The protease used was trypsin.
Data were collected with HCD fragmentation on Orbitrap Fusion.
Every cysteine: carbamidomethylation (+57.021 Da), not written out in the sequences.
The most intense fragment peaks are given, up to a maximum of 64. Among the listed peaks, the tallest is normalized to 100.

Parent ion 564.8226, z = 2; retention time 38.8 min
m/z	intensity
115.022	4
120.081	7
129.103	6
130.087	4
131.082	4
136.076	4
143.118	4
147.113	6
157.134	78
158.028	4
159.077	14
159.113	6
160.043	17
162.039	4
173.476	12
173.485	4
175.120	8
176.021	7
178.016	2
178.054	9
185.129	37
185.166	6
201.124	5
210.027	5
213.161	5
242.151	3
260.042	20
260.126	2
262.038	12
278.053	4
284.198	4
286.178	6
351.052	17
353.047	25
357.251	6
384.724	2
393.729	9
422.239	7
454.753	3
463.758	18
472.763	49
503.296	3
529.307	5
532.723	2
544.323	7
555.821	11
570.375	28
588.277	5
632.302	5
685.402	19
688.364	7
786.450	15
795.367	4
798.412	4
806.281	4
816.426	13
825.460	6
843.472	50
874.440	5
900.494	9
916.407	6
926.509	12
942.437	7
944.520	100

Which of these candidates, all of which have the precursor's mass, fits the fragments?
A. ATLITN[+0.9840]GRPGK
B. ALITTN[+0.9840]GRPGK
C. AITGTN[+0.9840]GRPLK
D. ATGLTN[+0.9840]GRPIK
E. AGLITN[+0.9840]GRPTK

Option C, AITGTN[+0.9840]GRPLK. Matching b and y ions: 5 for A, 5 for B, 13 for C, 7 for D and 3 for E.

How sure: very strong, 99%
Peak annotations:
y1-H2O	129.103
y1-NH3	130.087
int. TG-CO	131.082
y1	147.113
a2	157.134
int. TG	159.077
b2	185.129
int. TGT	260.126
b3	286.178
y3	357.251
y7-H2O^2	384.724
y7^2	393.729
y8^2	422.239
y9-H2O^2	463.758
y9^2	472.763
y10^2	529.307
precursor-H2O^2	555.821
y5	570.375
y6	685.402
y7	786.450
y8-H2O	825.460
y8	843.472
y9-H2O	926.509
y9	944.520